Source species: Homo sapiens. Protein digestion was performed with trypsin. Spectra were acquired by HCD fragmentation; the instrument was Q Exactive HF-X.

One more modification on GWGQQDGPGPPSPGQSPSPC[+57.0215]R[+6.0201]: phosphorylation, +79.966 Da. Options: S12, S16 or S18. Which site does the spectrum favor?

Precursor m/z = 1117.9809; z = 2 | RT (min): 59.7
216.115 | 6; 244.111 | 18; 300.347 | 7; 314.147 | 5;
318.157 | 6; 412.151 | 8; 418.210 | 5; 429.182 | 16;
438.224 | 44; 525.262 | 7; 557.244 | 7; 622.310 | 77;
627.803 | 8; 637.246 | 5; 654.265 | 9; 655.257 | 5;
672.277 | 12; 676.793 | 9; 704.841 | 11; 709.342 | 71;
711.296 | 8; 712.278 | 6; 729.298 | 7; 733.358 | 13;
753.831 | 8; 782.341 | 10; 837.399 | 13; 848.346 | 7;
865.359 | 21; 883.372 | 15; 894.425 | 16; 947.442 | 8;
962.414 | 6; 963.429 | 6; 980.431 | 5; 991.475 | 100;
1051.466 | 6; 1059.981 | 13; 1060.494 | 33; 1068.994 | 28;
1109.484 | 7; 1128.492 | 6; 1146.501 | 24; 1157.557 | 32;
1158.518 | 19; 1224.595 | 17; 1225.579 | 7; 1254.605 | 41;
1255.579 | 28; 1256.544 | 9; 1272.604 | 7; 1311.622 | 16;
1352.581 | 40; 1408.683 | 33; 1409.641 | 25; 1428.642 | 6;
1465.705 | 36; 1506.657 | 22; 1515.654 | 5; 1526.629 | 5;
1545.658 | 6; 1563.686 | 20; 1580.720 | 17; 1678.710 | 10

y6 at 709.342, y8 at 894.425 and y9 at 991.475: consistent with S12, not with S16. The evidence from y5 at 622.310, y6 at 709.342 and y9 at 991.475 fits S12 and not S18. The peptide is GWGQQDGPGPPS[+79.9663]PGQSPSPC[+57.0215]R[+6.0201], with the modification on S12.

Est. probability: 99%
Fragment matches: a2 = 216.115, b2 = 244.111, int. GQQ = 314.147, y3 = 438.224, y4 = 525.262, b5 = 557.244, y5 = 622.310, y12-H3PO4++ = 627.803, b6-H2O = 654.265, b6-NH3 = 655.257, b6 = 672.277, y12++ = 676.793, y14-H3PO4++ = 704.841, y6 = 709.342, b7-NH3 = 712.278, b7 = 729.298, y15-H3PO4++ = 733.358, y14++ = 753.831, y15++ = 782.341, y7 = 837.399, b9-H2O = 865.359, b9 = 883.372, y8 = 894.425, y19-H3PO4++ = 947.442, b10-H2O = 962.414, b10 = 980.431, y9 = 991.475, y10-H3PO4 = 1060.494, prec-H3PO4++ = 1068.994, b12-H3PO4 = 1146.501, y11-H3PO4 = 1157.557, y12-H3PO4 = 1254.605, y13-H3PO4 = 1311.622, y12 = 1352.581, y14-H3PO4 = 1408.683, b15-H3PO4 = 1428.642, y15-H3PO4 = 1465.705, y14 = 1506.657, b16-H3PO4 = 1515.654, y15-H2O = 1545.658, y15 = 1563.686, y16-H3PO4 = 1580.720, y16 = 1678.710